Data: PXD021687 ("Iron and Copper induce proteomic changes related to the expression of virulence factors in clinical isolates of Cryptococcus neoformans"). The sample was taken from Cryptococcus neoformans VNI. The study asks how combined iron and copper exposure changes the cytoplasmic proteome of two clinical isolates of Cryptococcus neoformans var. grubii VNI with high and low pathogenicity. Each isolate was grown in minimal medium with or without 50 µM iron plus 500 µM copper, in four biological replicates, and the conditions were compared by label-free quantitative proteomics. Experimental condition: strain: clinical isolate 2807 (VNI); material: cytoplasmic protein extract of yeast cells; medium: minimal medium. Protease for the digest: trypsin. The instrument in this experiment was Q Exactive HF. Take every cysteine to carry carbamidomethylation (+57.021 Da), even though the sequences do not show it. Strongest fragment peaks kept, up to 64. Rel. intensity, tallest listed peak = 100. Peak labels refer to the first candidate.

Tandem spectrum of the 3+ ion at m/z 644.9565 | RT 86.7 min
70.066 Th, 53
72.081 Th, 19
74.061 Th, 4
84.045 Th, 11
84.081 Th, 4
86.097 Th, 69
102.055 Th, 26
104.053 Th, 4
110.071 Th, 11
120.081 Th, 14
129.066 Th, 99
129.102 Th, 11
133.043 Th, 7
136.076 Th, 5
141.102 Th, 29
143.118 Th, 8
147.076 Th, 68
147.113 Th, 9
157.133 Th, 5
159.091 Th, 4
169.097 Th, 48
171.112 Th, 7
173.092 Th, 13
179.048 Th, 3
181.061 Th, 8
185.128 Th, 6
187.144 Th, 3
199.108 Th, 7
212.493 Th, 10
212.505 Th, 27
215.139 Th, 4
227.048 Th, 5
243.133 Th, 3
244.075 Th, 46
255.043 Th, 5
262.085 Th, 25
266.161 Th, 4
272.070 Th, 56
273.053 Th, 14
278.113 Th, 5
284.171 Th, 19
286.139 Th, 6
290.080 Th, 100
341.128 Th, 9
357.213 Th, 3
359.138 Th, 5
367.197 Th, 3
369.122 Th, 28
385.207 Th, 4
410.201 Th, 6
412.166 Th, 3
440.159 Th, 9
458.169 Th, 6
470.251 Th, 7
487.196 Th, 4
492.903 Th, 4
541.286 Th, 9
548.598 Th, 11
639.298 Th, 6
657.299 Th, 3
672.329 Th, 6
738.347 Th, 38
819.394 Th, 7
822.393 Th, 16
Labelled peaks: 290.080 = b_2; 129.066 = internal-GA; 86.097 = L/I immonium; 272.070 = b_2-H2O; 70.066 = P immonium; 169.097 = internal-PA; 738.347 = y_13++; 141.102 = internal-PA-CO; 369.122 = b_3-H2O; 102.055 = a_1; 262.085 = a_2; 284.171 = y_2; 822.393 = y_15++; 120.081 = F immonium; 84.045 = E-H2O immonium; 110.071 = H immonium; 129.102 = y_1-H2O; 548.598 = y_15+++; 541.286 = y_4; 147.113 = y_1; 440.159 = b_4-H2O; 143.118 = internal-GI-CO; 171.112 = internal-GI; 470.251 = y_3; 133.043 = C(cam) immonium; 199.108 = internal-PT; 819.394 = y_6; 639.298 = y_11++; 410.201 = y_6++; 672.329 = y_5; 458.169 = b_4; 359.138 = a_3; 74.061 = y_1++; 84.081 = K-NH3 immonium; 159.091 = W immonium; 104.053 = M immonium; 487.196 = internal-PTCGA; 266.161 = y_2-H2O; 367.197 = internal-PAPT
Proposed peptide: ECPAPTCGAGIFMAWHK
ID confidence: confident
Elemental formula: C85H125N23O23S3
Calculated monoisotopic mass: 1931.8481 Da
Error: -0.2 ppm
Share of listed intensity explained: 74%
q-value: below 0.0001
Taxon: Cryptococcus neoformans
Measured neutral mass: 1931.848 Da